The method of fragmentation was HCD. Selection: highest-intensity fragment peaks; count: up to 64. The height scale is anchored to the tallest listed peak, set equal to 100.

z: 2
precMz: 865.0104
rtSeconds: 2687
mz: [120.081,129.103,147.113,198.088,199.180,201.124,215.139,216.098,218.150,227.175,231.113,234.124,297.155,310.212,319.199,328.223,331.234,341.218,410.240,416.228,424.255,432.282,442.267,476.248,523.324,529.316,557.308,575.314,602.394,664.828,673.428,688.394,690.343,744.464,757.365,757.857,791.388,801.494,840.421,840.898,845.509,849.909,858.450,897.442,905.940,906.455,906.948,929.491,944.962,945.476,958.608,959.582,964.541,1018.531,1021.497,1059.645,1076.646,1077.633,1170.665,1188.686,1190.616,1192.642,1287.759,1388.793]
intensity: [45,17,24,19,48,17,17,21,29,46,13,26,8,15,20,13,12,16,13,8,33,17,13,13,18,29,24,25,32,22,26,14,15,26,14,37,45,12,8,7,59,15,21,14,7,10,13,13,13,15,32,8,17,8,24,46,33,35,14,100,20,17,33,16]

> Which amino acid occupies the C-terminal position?
Lysine, K.

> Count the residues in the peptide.
A total of 17 residues.

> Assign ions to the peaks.
147.11 y1, 218.15 y2, 331.23 y3, 602.39 y6, 673.43 y7, 744.46 y8, 845.51 y9, 958.61 y10, 1059.65 y11, 1188.69 y12, 1287.76 y13, 1388.79 y14, 227.18 b2, 341.22 b3, 442.27 b4, 129.10 y1-18, 201.12 y2-17, 1170.67 y12-18, 424.26 b4-18, 523.32 b5-18, 199.18 a2, 198.09 int. NT-18, 215.14 int. TL, 216.10 int. NT, 310.21 int. TLI-18, 328.22 int. TLI

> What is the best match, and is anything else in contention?
LLNTVETLTAAGTLIAK (0.99)

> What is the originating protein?
Rho GTPase-activating protein 45 (ARHGAP45, Q92619), residues 170 to 186.

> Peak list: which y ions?
y1, y2, y3, y6, y7, y8, y9, y10, y11, y12, y13 and y14.

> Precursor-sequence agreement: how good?
The m/z should be 865.0089 in theory, so the error is +1.7 ppm.

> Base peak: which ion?
m/z: 1188.686 | Ion: y12 | Description: the last 12 residues (ETLTAAGTLIAK), charge 1+